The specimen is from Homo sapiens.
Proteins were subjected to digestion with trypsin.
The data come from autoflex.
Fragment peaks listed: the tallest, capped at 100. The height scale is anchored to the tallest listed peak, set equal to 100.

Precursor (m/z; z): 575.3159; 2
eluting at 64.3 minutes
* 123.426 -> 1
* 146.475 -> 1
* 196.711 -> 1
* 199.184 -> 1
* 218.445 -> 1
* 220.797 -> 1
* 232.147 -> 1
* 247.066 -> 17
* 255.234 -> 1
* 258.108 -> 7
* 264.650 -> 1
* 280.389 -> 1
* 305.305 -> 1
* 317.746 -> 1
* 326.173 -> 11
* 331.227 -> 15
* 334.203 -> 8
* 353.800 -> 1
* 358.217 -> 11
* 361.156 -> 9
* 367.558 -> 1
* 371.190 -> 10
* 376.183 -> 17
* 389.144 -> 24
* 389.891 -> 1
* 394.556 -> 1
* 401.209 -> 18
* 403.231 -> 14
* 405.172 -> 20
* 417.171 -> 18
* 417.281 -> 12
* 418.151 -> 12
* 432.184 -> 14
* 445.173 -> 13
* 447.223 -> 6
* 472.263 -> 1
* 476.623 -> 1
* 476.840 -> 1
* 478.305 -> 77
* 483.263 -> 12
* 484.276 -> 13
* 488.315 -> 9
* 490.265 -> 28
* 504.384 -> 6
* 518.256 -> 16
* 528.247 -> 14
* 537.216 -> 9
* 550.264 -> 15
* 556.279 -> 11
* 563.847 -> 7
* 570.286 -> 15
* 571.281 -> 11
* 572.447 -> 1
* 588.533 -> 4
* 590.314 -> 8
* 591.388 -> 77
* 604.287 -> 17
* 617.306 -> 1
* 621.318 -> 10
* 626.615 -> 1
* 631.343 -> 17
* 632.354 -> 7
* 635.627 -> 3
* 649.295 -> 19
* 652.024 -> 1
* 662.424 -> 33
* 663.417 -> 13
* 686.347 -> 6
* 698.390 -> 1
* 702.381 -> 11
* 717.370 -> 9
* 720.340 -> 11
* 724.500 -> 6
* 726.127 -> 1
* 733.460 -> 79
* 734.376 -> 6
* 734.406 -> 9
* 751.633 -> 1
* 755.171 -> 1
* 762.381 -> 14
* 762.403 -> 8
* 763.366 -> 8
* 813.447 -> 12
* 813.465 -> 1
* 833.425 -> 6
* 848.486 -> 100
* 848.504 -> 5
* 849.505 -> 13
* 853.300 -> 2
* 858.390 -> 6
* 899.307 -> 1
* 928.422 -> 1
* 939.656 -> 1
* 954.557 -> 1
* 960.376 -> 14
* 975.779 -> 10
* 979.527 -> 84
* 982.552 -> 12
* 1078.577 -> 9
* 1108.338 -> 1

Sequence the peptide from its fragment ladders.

At charge 2+, a precursor m/z of 575.3159 gives a neutral mass of 1148.617 Da.

y-ion series, C-terminus onward, starting at 19.018 (water plus a proton):
y ion 331.227: +312.209 = perhaps R + R
y ion 478.305: +147.078 = F
y ion 591.388: +113.083 = L/I
y ion 662.424: +71.036 = A
y ion 733.460: +71.036 = A
y ion 848.486: +115.026 = D
y ion 979.527: +131.041 = M
y ion 1078.577: +99.050 = V
Spacing between the final y ion and MH+: 71.05 = A

Together the steps give AVMDAALF<312.209>, with each open stretch written as its mass. I and L are not distinguished.

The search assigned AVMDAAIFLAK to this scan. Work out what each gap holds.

LAK accounts for the 312.209 gap (calc. 312.216).
Whole peptide: calculated 1148.626 Da, measured 1148.617.

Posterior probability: 0.99
Peaks accounted for: 848.49: y8; 979.53: y9; 733.46: y7; 591.39: y5; 478.31: y4; 662.42: y6; 490.27: y9²⁺; 331.23: y3; 403.23: internal AAIF; 371.19: internal DAAI; 1078.58: y10; 258.11: internal DAA